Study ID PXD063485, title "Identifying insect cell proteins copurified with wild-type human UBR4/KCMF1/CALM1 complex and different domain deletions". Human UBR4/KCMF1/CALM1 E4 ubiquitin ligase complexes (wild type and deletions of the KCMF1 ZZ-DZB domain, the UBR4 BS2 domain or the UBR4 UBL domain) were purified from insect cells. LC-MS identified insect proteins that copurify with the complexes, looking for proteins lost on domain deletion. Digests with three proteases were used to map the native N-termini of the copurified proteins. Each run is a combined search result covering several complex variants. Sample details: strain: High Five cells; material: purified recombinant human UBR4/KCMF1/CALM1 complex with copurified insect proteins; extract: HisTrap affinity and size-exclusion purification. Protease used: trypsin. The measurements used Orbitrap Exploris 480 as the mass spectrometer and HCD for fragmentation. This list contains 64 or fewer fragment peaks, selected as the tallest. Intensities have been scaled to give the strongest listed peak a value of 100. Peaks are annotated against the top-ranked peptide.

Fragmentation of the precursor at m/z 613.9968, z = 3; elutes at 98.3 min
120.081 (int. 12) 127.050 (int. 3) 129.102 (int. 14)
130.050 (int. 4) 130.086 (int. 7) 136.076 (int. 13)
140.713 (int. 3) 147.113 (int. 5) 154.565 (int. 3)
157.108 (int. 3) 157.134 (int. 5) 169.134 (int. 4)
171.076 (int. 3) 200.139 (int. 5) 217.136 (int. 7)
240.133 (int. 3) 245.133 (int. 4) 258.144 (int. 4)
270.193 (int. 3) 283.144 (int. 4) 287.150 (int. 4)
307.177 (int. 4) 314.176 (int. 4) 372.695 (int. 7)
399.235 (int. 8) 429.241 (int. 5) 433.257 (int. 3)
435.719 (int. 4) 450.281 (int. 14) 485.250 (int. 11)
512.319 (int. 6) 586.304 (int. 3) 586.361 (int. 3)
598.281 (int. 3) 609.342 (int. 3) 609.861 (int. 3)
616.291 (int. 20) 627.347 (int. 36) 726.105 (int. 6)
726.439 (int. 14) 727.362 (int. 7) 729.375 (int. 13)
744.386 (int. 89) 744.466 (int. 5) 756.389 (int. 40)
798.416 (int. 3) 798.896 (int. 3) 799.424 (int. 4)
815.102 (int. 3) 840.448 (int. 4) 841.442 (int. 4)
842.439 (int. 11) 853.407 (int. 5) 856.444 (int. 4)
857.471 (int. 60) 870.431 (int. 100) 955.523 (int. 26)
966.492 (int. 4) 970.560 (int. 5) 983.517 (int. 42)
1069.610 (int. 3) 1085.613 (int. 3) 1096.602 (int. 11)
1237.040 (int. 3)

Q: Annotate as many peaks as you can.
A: 147.113 = y1 | 450.281 = y3 | 307.177 = y4++ | 744.386 = y5 | 372.695 = y5++ | 857.471 = y6 | 429.241 = y6++ | 970.560 = y7 | 842.439 = y13++ | 270.193 = b2 | 399.235 = b3 | 512.319 = b4 | 627.347 = b5 | 314.176 = b5++ | 756.389 = b6 | 870.431 = b7 | 435.719 = b7++ | 983.517 = b8 | 1096.602 = b9 | 129.102 = y1-H2O | 130.086 = y1-NH3 | 433.257 = y3-NH3 | 727.362 = y5-NH3 | 840.448 = y6-NH3 | 853.407 = b7-NH3 | 966.492 = b8-NH3 | 955.523 = a8 | 217.136 = internal LM-CO | 245.133 = internal LM | 598.281 = internal MYFR | 120.081 = F immonium | 136.076 = Y immonium

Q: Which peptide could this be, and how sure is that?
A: RLELDENLLMYFRK
Confidence: almost certain, 99%

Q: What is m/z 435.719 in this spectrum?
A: The m/z 435.719 peak is b7++, meaning the first 7 residues (RLELDEN), charge 2+.

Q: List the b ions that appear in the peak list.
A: b2, b3, b4, b5, b6, b7, b8 and b9.

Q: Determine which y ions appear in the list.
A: y1, y3, y4, y5, y6, y7 and y13.